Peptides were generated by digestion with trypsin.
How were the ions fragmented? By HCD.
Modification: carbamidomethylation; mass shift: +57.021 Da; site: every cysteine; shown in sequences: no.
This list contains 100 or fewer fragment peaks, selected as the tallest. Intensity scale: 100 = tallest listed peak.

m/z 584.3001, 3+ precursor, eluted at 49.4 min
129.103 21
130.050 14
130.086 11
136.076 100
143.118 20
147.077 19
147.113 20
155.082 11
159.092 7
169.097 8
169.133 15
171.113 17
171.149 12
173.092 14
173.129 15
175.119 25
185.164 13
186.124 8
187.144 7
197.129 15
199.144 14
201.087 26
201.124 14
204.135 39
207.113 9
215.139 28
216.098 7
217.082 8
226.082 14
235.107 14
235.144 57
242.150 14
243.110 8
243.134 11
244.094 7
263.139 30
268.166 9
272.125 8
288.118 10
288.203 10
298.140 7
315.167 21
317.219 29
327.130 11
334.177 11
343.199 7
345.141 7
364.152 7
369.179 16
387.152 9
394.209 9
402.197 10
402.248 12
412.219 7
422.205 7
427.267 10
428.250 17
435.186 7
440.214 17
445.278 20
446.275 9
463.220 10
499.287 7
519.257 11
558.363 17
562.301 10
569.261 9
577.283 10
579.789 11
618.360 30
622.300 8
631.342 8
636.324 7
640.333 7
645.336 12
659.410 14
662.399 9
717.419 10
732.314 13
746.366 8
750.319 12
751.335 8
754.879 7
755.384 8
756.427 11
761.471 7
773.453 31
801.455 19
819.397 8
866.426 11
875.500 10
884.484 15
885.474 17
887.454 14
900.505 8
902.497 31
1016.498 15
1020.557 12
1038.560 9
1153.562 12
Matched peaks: y1-18 at 129.103 | y1-17 at 130.086 | immonium Y at 136.076 | y1 at 147.113 | y2-18 at 186.124 | y2 at 204.135 | a2 at 235.144 | b2 at 263.139 | internal AEA at 272.125 | internal ADT at 288.118 | y3 at 317.219 | internal ENT-18 at 327.130 | b3 at 334.177 | internal TLQ at 343.199 | internal ENT at 345.141 | internal YAE at 364.152 | internal AEAD at 387.152 | y4-18 at 427.267 | y4-17 at 428.250 | internal YAEA at 435.186 | y4 at 445.278 | b4 at 463.220 | y5 at 558.363 | y12-17^2 at 636.324 | y6 at 659.410 | b7-18 at 732.314 | y7-17 at 756.427 | y7 at 773.453 | y8-18 at 884.484 | y8-17 at 885.474 | y8 at 902.497
Best candidate: VYAEADTVENTLQLGK
Confidence: confident
Modified residues: none; Share of listed intensity explained: 42%; Backbone bonds with an ion: 11 of 15; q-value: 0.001; Order taken from the database: V1-Y2, A5-V8